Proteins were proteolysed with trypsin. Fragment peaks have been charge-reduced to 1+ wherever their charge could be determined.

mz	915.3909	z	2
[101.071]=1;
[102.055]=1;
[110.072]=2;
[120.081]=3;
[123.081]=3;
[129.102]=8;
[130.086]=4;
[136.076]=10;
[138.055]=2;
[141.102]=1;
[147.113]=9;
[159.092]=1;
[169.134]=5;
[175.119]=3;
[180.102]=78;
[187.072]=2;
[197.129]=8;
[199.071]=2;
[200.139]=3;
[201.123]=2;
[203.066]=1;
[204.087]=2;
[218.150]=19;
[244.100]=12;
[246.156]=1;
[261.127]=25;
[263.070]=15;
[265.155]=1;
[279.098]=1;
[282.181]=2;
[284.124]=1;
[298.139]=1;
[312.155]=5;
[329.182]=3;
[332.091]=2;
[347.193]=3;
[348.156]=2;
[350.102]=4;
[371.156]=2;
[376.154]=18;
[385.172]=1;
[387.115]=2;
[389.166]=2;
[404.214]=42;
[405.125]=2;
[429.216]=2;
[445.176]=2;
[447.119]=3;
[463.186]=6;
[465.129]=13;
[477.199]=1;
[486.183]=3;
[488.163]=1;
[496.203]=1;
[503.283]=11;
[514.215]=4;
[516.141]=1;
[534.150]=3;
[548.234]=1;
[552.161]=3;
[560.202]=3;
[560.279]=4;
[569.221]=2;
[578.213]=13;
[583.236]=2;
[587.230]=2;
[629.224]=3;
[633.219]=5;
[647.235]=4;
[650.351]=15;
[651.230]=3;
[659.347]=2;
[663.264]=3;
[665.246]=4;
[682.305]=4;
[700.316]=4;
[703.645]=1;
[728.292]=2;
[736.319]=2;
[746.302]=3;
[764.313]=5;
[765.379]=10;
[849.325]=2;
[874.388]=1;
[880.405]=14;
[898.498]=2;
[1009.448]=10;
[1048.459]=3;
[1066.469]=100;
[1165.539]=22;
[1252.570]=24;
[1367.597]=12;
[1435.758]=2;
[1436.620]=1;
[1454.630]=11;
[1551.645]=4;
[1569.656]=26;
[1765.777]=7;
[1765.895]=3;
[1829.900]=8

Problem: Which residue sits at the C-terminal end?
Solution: Lysine [K].

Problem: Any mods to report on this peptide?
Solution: Yes - oxidation on M2.

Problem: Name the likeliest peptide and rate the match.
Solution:
1. IM[+15.9949]DSDSVGEDDFVGEAK (confident)

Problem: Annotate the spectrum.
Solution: imm(E) 102.055; imm(F) 120.081; y1-18 129.102; y1-17 130.086; y1 147.113; int(GE) 187.072; b2-64 197.129; y2-18 200.139; y2-17 201.123; int(DS) 203.066; y2 218.150; b2 261.127; int(M[+15.9949]D) 263.070; b3-64 312.155; y3-18 329.182; int(M[+15.9949]DS-18) 332.091; y3 347.193; a3 348.156; int(M[+15.9949]DS) 350.102; b3 376.154; int(SDSV) 389.166; y4 404.214; int(DSDS) 405.125; b4-18 445.176; b4 463.186; int(M[+15.9949]DSD) 465.129; int(DDFV) 477.199; y5 503.283; b5-64 514.215; b5-18 560.202; b5 578.213; b6-18 647.235; y6 650.351; b6 665.246; b7-64 700.316; a7 736.319; b7-18 746.302; b7 764.313; y7 765.379; y8 880.405; y9 1009.448; y10-18 1048.459; y10 1066.469; y11 1165.539; y12 1252.570; y13 1367.597; y14-18 1436.620; y14 1454.630; y15-18 1551.645; y15 1569.656